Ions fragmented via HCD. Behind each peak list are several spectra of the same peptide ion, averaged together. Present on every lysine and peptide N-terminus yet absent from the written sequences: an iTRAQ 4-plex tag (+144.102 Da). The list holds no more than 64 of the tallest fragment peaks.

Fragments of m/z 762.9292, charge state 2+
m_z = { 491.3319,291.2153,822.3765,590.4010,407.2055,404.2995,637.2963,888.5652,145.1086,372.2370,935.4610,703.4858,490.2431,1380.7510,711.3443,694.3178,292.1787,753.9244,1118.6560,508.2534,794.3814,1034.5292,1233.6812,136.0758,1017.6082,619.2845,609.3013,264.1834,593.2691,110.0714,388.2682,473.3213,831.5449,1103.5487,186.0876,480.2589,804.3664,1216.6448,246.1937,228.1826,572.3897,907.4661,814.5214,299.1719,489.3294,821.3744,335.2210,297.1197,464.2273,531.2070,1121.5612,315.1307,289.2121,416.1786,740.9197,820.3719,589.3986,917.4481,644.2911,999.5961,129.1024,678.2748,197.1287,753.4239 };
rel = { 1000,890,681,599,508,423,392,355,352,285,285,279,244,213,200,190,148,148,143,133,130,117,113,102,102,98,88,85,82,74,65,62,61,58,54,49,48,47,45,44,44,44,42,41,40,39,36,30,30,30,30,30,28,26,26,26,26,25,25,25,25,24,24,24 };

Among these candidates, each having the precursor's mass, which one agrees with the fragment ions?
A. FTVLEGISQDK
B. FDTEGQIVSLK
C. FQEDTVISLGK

B

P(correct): 0.99
Labelled peaks: 145.1086 [tag ion], 186.0876 [GQ internal], 264.1834 [a1], 291.2153 [y1], 292.1787 [b1], 297.1197 [EGQ-18 internal], 299.1719 [GQI internal], 315.1307 [EGQ internal], 404.2995 [y2], 407.2055 [b2], 416.1786 [TEGQ internal], 473.3213 [y3-18], 480.2589 [a3], 490.2431 [b3-18], 491.3319 [y3], 508.2534 [b3], 572.3897 [y4-18], 590.4010 [y4], 609.3013 [a4], 619.2845 [b4-18], 637.2963 [b4], 694.3178 [b5], 703.4858 [y5], 753.9244 [precursor-18(2+)], 794.3814 [a6], 804.3664 [b6-18], 814.5214 [y6-17], 822.3765 [b6], 831.5449 [y6], 888.5652 [y7], 907.4661 [a7], 917.4481 [b7-18], 935.4610 [b7], 999.5961 [y8-18], 1017.6082 [y8], 1034.5292 [b8], 1103.5487 [b9-18], 1118.6560 [y9], 1121.5612 [b9], 1216.6448 [b10-18], 1233.6812 [y10]